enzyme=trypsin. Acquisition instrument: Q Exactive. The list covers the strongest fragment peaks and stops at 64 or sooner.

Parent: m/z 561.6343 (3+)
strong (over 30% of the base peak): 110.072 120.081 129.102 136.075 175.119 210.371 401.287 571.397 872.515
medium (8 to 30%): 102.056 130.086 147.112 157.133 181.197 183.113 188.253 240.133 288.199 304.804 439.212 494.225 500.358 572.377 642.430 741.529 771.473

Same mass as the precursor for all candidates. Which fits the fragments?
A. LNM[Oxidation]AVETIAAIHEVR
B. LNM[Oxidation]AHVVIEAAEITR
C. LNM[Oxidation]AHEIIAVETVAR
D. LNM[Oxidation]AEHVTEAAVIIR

Best fit: D

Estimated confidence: firm, 99%
Fragment ions:
* 175.119 = y1
* 288.199 = y2
* 401.287 = y3
* 500.358 = y4
* 571.397 = y5
* 642.430 = y6
* 771.473 = y7
* 872.515 = y8
* 102.056 = imm E
* 110.072 = imm H